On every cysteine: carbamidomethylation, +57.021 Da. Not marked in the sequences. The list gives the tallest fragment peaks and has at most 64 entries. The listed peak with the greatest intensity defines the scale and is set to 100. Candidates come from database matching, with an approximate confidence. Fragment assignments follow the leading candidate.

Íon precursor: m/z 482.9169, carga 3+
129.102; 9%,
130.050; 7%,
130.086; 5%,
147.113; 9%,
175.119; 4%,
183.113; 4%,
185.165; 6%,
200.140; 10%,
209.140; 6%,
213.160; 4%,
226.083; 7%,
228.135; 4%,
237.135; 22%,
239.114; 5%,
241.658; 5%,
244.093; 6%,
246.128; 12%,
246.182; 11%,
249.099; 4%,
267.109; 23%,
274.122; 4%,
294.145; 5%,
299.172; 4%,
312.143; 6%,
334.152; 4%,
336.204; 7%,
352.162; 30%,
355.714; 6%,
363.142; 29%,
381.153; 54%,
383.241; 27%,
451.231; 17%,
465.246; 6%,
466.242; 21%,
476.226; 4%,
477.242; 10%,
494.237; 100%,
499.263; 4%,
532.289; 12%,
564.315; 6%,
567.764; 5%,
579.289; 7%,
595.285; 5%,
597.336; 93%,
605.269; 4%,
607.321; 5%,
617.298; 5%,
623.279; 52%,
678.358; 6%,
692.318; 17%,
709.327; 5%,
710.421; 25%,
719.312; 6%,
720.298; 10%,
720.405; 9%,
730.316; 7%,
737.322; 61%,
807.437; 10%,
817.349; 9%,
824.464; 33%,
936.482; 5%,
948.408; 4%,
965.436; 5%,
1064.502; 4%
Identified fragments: 147.113 is y1, 246.182 is y2, 383.241 is y3, 241.658 is y4++, 597.336 is y5, 299.172 is y5++, 710.421 is y6, 355.714 is y6++, 824.464 is y7, 267.109 is b2, 381.153 is b3, 494.237 is b4, 623.279 is b5, 312.143 is b5++, 737.322 is b6, 965.436 is b8, 1064.502 is b9, 129.102 is y1-H2O, 130.086 is y1-NH3, 807.437 is y7-NH3, 936.482 is y8-NH3, 249.099 is b2-H2O, 363.142 is b3-H2O, 476.226 is b4-H2O, 605.269 is b5-H2O, 719.312 is b6-H2O, 720.298 is b6-NH3, 948.408 is b8-NH3, 239.114 is a2, 466.242 is a4, 595.285 is a5, 709.327 is a6, 477.242 is parent-NH3+++, 200.140 is internal NL-CO, 209.140 is internal VH-CO, 226.083 is internal EN-H2O, 228.135 is internal NL, 237.135 is internal VH, 244.093 is internal EN, 336.204 is internal VHV, 352.162 is internal DVH, 451.231 is internal DVHV, 465.246 is internal IDVH
Peptide call: HENLENIDVHVK (99%)
Elemental formula: C62H99N19O21
Theoretical neutral mass: 1445.7263 Da
Precursor error: +1.8 ppm
Intensity explained: 84%
Cleavages seen: 10 of 11
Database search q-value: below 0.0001
Species: Cricetulus griseus

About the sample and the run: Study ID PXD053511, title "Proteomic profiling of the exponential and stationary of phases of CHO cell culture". The sample was obtained from Cricetulus griseus. Sample details: strain: CHO-K1GS (non-antibody producing); material: cell pellet; medium: CD FortiCHO with 4 mM L-glutamine; treatment: cycloheximide before harvest; dose: 100 µg/ml for 5 min; time: 96 h (exponential phase). Enzyme used for proteolysis: trypsin. Peptides were fragmented with HCD and the spectra were recorded on Orbitrap Eclipse.